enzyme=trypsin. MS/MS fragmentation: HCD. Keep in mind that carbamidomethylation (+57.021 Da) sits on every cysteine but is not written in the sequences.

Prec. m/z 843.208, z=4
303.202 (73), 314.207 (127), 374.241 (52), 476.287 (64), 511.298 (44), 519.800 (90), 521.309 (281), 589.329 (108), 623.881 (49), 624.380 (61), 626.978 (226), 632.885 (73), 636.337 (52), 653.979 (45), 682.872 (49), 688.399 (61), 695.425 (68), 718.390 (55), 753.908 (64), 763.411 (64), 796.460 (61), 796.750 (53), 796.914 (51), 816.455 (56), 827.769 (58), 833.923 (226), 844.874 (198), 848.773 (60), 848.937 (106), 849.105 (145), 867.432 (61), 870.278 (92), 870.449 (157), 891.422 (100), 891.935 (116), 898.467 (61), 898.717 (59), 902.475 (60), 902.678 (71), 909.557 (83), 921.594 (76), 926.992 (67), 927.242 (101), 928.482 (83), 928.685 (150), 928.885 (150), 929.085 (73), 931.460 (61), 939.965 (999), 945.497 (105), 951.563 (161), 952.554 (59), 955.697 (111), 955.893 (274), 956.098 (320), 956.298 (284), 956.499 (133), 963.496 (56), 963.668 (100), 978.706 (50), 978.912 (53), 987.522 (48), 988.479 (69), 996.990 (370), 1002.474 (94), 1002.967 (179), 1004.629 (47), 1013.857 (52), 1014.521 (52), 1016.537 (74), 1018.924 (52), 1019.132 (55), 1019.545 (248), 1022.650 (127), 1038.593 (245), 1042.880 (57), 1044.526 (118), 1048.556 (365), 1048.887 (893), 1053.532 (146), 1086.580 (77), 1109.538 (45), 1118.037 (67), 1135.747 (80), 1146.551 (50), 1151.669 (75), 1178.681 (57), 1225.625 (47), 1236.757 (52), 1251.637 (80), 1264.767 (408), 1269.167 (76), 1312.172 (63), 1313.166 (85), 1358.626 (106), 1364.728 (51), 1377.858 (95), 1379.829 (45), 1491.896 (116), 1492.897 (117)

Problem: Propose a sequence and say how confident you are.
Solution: LLSPGARLITIEINPDCAAITQRMVDFAGVK
Confidence in the match: 0.99

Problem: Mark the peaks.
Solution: 939.965: y_17^2 | 1048.887: y_29^3 isotope | 1264.767: b_12 | 996.990: y_18^2 | 1048.556: y_29^3 | 521.309: y_5 | 1019.545: y_28^3 | 833.923: y_15^2 | 626.978: y_17^3 | 1053.532: y_19^2 | 314.207: b_3 | 1022.650: b_10 | 1044.526: y_19-18^2 | 1492.897: b_14 isotope | 1491.896: b_14 | 891.422: y_16^2 | 1377.858: b_13 | 1251.637: y_11 | 921.594: b_9 | 303.202: y_3 | 632.885: b_12^2 | 988.479: y_18-17^2 | 695.425: b_7 | 1118.037: y_20^2 | 753.908: y_14^2 | 931.460: y_17-17^2 | 624.380: b_12-17^2 | 718.390: y_13^2 | 636.337: y_6 | 374.241: y_4 | 1364.728: y_12 | 623.881: b_12-18^2 | 682.872: y_12^2 | 1004.629: b_10-18 | 1109.538: y_20-17^2

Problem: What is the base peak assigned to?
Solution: m/z 939.965 is identified as y_17^2, representing the last 17 residues (PDCAAITQRMVDFAGVK), charge 2+.

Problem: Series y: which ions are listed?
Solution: y3, y4, y5, y6, y11, y12, y13, y14, y15, y16, y17, y18, y19, y20, y28 and y29.

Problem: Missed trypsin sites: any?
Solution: Yes; the enzyme missed 2, after R7 and R23.